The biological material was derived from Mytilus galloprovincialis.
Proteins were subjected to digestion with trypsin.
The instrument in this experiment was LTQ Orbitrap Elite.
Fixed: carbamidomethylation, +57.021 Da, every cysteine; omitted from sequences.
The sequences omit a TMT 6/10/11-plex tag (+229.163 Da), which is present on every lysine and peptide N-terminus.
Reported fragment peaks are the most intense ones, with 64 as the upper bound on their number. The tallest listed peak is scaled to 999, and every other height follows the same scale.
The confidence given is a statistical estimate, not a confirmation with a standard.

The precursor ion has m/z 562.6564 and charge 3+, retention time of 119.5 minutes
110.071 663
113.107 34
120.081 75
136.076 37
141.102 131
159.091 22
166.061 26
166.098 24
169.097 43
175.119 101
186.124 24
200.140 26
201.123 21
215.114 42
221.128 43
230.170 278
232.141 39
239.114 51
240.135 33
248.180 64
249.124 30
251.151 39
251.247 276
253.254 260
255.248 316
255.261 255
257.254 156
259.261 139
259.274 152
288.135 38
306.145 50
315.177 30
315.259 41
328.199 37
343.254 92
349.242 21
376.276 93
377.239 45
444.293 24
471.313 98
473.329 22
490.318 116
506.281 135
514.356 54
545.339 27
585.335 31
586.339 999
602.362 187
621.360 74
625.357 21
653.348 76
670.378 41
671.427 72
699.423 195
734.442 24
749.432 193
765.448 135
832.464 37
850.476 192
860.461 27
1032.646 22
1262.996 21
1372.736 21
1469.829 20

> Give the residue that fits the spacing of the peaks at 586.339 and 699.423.
The gap comes to 113.084. The residue that fits is leucine or isoleucine (L/I), residue mass 113.084.

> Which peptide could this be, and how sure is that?
LQDIHTFGTVIGR
ID confidence: almost certain

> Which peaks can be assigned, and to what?
110.071 → immonium H
120.081 → immonium F
175.119 → y(1)
201.123 → int. TV
215.114 → y(2)-NH3
221.128 → int. TF-CO
230.170 → intact tag
232.141 → y(2)
239.114 → int. HT
249.124 → int. TF
251.151 → int. IH
288.135 → int. TFG-H2O
306.145 → int. TFG
315.259 → a(1)
328.199 → y(3)-NH3
343.254 → b(1)
444.293 → y(4)
471.313 → b(2)
545.339 → y(5)
585.335 → y(6)-NH3
586.339 → b(3)
602.362 → y(6)
671.427 → a(4)
699.423 → b(4)
749.432 → y(7)
832.464 → y(8)-H2O
850.476 → y(8)

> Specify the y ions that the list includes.
y1, y2, y4, y5, y6, y7 and y8.

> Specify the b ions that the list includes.
b1, b2, b3 and b4.